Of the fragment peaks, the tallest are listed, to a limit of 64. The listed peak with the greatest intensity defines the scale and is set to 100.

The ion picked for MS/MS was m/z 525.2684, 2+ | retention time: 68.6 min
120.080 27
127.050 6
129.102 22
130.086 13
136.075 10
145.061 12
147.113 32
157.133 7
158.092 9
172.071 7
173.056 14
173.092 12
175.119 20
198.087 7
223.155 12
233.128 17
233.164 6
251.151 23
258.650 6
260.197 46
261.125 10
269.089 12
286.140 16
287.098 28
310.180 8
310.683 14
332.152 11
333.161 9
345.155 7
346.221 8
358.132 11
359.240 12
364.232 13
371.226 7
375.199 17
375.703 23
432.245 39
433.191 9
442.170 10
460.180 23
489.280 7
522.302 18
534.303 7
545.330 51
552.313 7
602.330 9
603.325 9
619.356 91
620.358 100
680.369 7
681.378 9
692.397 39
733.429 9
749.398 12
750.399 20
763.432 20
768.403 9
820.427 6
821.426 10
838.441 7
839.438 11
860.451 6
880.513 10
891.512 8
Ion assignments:
147.113,y1
260.197,y2
432.245,y4
545.330,y5
692.397,y6
763.432,y7
173.056,b2
287.098,b3
358.132,b4
129.102,y1-18
130.086,y1-17
860.451,y8-17
269.089,b3-18
145.061,a2
286.140,internal IGD
120.080,F immonium
Best hit: DGNAFIGDIK
Estimated confidence: 99%
Next best: -
Molecular formula: C46H72N12O16
Explained intensity: 36%
Bonds covered: 7 of 9
From protein: Inter-alpha-trypsin inhibitor heavy chain H1 (ITIH1, P19827)
Position in protein: 105-114
Measured neutral mass: 1048.522 Da

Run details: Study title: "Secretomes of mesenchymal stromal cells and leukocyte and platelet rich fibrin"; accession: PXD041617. Taxonomy: Homo sapiens. Proteins were cut into peptides with trypsin. Mass spectrometer: LTQ Orbitrap Elite. Fragmentation method: HCD.